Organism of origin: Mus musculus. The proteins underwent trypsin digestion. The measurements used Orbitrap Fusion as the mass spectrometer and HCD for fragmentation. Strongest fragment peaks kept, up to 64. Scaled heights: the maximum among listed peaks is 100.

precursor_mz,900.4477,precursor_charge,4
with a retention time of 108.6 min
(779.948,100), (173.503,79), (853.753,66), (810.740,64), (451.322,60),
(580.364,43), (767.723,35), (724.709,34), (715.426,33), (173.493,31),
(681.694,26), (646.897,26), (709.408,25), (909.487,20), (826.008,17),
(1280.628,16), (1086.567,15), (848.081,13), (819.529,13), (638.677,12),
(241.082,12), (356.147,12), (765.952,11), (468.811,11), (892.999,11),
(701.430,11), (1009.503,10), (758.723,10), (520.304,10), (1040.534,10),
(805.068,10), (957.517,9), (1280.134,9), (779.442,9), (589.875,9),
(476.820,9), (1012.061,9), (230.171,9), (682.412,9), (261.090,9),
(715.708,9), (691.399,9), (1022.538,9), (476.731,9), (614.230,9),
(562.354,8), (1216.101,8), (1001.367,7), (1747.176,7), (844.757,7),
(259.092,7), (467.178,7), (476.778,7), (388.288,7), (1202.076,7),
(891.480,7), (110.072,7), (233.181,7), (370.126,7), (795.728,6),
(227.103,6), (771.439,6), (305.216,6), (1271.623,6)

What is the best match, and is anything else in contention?
[TMTpro]-K[TMTpro]AQLENHEPEEEEEEEMEAEEK[TMTpro] (high)

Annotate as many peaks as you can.
779.948: b8^2+; 853.753: b16^3+; 810.740: b15^3+; 451.322: y1; 580.364: y2; 767.723: b14^3+; 724.709: b13^3+; 715.426: b7^2+; 681.694: b12^3+; 646.897: b6^2+; 709.408: y3; 909.487: y5; 1280.628: b16^2+ isotope; 1086.567: b13^2+; 638.677: b11^3+; 241.082: internal EE-H2O; 356.147: internal EPE; 468.811: b3^2+; 892.999: b10^2+; 520.304: b8^3+; 1040.534: y6; 957.517: b11^2+; 1280.134: b16^2+; 589.875: b5^2+; 261.090: internal EM; 691.399: y3-H2O; 614.230: internal PEEEE; 562.354: y2-H2O; 259.092: internal EE; 891.480: y5-H2O; 110.072: immonium H; 227.103: internal EP; 771.439: b8-NH3^2+; 305.216: tag ion; 1271.623: b16-NH3^2+